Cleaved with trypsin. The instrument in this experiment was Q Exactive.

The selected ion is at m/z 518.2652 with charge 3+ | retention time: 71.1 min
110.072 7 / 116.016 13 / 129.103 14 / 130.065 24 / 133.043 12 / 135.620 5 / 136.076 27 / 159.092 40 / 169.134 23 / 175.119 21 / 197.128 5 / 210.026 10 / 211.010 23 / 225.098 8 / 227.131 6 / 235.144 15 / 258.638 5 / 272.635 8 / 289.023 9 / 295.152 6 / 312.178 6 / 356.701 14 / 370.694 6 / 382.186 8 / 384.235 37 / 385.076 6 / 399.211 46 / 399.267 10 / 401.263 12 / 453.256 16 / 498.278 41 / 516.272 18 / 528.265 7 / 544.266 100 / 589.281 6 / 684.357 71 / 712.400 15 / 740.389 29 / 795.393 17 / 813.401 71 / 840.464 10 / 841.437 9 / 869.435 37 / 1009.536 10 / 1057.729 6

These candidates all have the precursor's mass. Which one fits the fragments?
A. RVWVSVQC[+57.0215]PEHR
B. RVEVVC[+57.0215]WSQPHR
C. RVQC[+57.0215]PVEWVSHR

Choose C, RVQC[+57.0215]PVEWVSHR. The counts of b and y ions that match are 2 for A, 2 for B and 12 for C.

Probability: 99%
Peak identities:
110.072,H immonium
133.043,C(cam) immonium
159.092,W immonium
169.134,internal PV-CO
175.119,y1
197.128,internal PV
225.098,internal SH
272.635,b4++
295.152,y2-NH3
312.178,y2
370.694,b6++
382.186,y3-NH3
384.235,b3
399.211,y3
498.278,y4
516.272,a4
544.266,b4
684.357,y5
740.389,b6
795.393,y6-H2O
813.401,y6
841.437,a7
869.435,b7